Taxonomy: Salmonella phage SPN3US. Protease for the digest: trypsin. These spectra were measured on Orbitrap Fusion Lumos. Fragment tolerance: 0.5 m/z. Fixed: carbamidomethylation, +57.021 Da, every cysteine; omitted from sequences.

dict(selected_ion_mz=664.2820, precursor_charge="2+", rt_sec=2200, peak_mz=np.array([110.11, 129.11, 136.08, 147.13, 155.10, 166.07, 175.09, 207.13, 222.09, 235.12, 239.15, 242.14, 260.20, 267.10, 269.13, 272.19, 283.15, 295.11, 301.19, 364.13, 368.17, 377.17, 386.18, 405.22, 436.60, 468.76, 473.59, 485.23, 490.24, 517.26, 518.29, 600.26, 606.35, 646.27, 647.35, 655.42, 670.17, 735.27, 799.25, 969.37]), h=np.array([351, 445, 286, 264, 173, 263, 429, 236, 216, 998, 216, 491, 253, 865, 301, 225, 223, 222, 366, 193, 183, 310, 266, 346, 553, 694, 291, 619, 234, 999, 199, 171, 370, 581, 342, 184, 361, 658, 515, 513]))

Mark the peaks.
- 175.09: y(1) +R
- 670.17: y(6)
- 799.25: y(7) +E
- 468.76: y(8)^2 +H
- 517.26: y(9)^2 +P
- 295.11: b(2) +MY
- 267.10: a(2)
- 364.13: a(3)
- 655.42: precursor-H2O^2
- 110.11: immonium H
- 136.08: immonium Y

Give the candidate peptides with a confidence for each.
1. MYPHEFSGGM(+15.99)R - 99%

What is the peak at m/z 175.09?
The peak at m/z 175.09 belongs to y(1), i.e. the last residue (R), charge 1+.

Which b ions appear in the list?
b2.